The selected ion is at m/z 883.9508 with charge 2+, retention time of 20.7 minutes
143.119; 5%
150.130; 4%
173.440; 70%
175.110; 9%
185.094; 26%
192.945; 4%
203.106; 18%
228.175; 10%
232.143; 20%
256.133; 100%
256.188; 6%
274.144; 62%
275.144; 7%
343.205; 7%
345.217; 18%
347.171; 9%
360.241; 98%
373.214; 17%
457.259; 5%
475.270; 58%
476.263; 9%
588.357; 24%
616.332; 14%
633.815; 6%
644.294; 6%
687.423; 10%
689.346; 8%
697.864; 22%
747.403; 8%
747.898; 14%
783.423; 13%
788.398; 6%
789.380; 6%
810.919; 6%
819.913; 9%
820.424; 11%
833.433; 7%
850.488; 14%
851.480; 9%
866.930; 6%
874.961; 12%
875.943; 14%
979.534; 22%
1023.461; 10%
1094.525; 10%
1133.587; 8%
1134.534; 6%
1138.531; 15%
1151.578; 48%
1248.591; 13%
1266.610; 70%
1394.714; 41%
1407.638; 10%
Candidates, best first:
#1 TTAVKDGDEYVLN[+0.9840]GRK | 99%
Mods: deamidation on N13
Molecular formula: C75H123N21O28
Theoretical neutral mass: 1765.8846 Da
Error: +1.4 ppm
Bonds covered: 13 of 15
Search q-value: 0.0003
Observed mass: 1765.887 Da
Order not fixed by the main ion series: G7-D8, G14-R15
Ion assignments:
360.241	y3
475.270	y4
588.357	y5
687.423	y6
850.488	y7
979.534	y8
1151.578	y10
1266.610	y11
633.815	y11++
1394.714	y12
697.864	y12++
747.403	y13++
833.433	y15++
203.106	b2
274.144	b3
373.214	b4
616.332	b6
788.398	b8
810.919	b15++
457.259	y4-H2O
1133.587	y10-H2O
1248.591	y11-H2O
689.346	y12-NH3++
185.094	b2-H2O
256.133	b3-H2O
175.110	a2
345.217	a4
874.961	parent-H2O++
228.175	int(VK)
343.205	int(VKD)

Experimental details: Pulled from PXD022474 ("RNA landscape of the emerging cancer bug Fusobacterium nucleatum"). The biological source of the sample is Fusobacterium nucleatum subsp. nucleatum ATCC 23726. The sample: strain: ATCC 23726. Proteins were cut into peptides with trypsin. Data were collected with HCD fragmentation on Orbitrap Fusion.